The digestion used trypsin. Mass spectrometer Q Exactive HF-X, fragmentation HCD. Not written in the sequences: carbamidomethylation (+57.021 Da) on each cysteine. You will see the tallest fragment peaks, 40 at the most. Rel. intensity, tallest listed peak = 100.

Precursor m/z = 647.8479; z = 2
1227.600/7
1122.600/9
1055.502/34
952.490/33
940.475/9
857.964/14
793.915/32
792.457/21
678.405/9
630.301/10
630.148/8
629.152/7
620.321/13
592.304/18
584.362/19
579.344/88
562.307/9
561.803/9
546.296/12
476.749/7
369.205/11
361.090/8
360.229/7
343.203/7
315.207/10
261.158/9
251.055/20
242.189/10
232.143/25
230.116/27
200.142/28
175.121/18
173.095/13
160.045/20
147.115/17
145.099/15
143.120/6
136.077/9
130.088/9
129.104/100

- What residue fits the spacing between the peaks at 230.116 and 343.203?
  gap=113.087; residue=leucine or isoleucine (L/I); residue mass=113.084

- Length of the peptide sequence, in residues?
  Residue count: 12.

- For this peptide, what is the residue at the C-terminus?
  R, that is, arginine.

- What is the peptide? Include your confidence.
  #1 TAGLCNVPIGHR: confident, 99%

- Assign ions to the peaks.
  175.121 → y1
369.205 → y3
579.344 → y5
792.457 → y7
952.490 → y8
476.749 → y8++
1122.600 → y10
561.803 → y10++
173.095 → b2
230.116 → b3
343.203 → b4
145.099 → a2
315.207 → a4
562.307 → y10++ isotope

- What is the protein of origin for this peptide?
  6-phospho-beta-glucosidase (CKN69_06960, A0A2R8A363, Carnobacterium divergens), residues 169 to 180 (other genes whose proteins hold it: 2).

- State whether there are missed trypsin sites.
  Zero.